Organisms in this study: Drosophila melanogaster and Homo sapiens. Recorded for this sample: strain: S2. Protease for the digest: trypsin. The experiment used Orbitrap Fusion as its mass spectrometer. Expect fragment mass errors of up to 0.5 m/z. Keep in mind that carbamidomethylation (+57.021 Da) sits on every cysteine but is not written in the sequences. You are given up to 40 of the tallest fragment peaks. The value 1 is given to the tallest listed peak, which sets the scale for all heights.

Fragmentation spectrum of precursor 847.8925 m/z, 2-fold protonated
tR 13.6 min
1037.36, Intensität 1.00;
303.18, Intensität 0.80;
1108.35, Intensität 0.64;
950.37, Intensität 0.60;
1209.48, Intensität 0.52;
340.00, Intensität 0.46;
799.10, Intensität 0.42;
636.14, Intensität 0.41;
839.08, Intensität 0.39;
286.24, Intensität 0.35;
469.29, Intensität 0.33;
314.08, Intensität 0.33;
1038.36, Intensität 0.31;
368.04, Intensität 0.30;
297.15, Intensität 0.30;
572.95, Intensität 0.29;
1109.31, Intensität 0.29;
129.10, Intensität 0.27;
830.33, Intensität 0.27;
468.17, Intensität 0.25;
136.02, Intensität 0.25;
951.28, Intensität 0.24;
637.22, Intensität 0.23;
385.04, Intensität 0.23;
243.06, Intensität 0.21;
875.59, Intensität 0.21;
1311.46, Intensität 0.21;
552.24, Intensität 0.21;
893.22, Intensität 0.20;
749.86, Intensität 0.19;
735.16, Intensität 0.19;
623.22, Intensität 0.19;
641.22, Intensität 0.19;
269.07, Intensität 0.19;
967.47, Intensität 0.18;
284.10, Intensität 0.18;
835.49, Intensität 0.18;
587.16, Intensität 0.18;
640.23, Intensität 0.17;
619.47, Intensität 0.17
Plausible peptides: {"AGNAATTASGSAVSMDQR": "99%"}
Modifications: none | Formula: C65H111N23O28S | Intensity explained: 64% | Source protein: AT02057p (Sgip1, Q6AWD5) | Protein positions: 302-319 | Precursor neutral mass: 1693.770 Da
Fragment assignments: y2+ +QR (303.18), y5+ +SMD (636.14), y6+ +V (735.16), y8+ +SA (893.22), y9+ +G (950.37), y10+ +S (1037.36), y11+ +A (1108.35), y12+ +T (1209.48), b2+ +AG (129.10), b3+ +N (243.06), b4+ +A (314.08), b5+ +A (385.04), b7+ +TT (587.16), b4-NH3+ (297.15), b5-NH3+ (368.04), b6-H2O+ (468.17), b8-H2O+ (640.23), b8-NH3+ (641.22), prec-H2O++ (839.08), y9+ iso1 (951.28), y10+ iso1 (1038.36), y11+ iso1 (1109.31)